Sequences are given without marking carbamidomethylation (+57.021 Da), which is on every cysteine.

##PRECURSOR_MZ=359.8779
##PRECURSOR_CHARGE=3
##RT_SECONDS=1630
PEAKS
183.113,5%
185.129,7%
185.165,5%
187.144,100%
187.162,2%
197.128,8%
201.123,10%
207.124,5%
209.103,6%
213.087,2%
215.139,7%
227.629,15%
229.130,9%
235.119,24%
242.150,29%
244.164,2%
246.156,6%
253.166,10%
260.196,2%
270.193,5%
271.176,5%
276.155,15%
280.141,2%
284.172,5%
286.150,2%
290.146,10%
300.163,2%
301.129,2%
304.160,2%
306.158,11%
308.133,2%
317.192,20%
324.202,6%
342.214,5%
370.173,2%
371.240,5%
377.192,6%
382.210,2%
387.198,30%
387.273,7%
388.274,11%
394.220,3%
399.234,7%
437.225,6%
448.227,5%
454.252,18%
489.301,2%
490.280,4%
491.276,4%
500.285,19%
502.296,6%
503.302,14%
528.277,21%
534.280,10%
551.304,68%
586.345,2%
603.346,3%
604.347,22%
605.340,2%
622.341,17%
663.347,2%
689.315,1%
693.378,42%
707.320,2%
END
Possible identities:
1) TLGIAAPHAAR (confidence 99%)
Molecular formula: C47H80N16O13
Calculated monoisotopic mass: 1076.6091 Da
Intensity explained: 61%
Cleavages seen: 7 of 10
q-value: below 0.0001
Protein match: Acyltransferase-like protein, copy 2 (LMXM_04_1050, E9AK86)
Order not fixed by the main ion series: T1-L2, G3-I4, A10-R11
Peaks accounted for:
m/z 246.16: y2 +AR
m/z 317.19: y3 +A
m/z 454.25: y4 +H
m/z 227.63: y4(2+)
m/z 551.30: y5 +P
m/z 276.16: y5(2+)
m/z 622.34: y6 +A
m/z 693.38: y7 +A
m/z 215.14: b2 +TL
m/z 229.13: y2-NH3
m/z 300.16: y3-NH3
m/z 437.23: y4-NH3
m/z 534.28: y5-NH3
m/z 197.13: b2-H2O
m/z 187.14: a2
m/z 244.16: a3
m/z 185.13: IA internal
m/z 207.12: PH-CO internal
m/z 209.10: HA internal
m/z 235.12: PH internal
m/z 242.15: GIA internal
m/z 280.14: HAA internal
m/z 377.19: AAPH internal

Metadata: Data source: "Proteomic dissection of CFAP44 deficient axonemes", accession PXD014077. This one is from Leishmania mexicana MHOM/GT/2001/U1103. Sample conditions: strain: MHOM/GT/2001/U1103 Cas9 T7; material: flagellar skeletons (axonemes) of promastigotes; genotype: parental (Cas9 T7); extract: detergent- and salt-insoluble flagellar skeleton fraction. The proteins were cleaved with trypsin. The measurements used Q Exactive as the mass spectrometer and HCD for fragmentation.